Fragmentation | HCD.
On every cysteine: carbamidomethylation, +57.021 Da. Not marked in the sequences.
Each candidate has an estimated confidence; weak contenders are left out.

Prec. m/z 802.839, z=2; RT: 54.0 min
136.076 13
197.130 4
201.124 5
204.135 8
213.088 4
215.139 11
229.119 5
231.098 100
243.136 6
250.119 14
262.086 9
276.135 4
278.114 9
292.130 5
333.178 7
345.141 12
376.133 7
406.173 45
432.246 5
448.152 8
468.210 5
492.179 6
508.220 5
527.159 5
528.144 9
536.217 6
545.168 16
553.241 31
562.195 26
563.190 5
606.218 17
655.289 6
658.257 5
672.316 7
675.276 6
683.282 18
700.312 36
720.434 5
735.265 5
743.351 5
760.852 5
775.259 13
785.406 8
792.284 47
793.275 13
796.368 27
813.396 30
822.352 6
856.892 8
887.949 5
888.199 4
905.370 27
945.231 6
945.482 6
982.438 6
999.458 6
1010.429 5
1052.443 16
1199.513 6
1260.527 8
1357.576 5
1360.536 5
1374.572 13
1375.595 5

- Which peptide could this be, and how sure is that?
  {"NYQFFIGENM[Oxidation]NPD": 0.99}

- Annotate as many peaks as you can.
  immonium Y	136.076
y2-H2O	213.088
y2	231.098
a2	250.119
internal NM[Oxidation]	262.086
internal QF	276.135
b2	278.114
internal YQ	292.130
y3	345.141
internal NM[Oxidation]N	376.133
b3	406.173
internal GENM[Oxidation]	448.152
y4	492.179
b4-NH3	536.217
b4	553.241
y5	606.218
a5	672.316
b5-NH3	683.282
b5	700.312
y6	735.265
y7-NH3	775.259
a6	785.406
y7	792.284
b6-NH3	796.368
b6	813.396
y8	905.370
b8-NH3	982.438
b8	999.458
y9	1052.443
y10	1199.513
b10	1260.527
b11	1374.572

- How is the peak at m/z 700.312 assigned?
  At m/z 700.312: b5, corresponding to the first 5 residues (NYQFF), charge 1+.

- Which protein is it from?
  Translationally-controlled tumor protein (TPT1, P13693), residues 131 to 143.

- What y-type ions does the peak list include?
  y2, y3, y4, y5, y6, y7, y8, y9 and y10.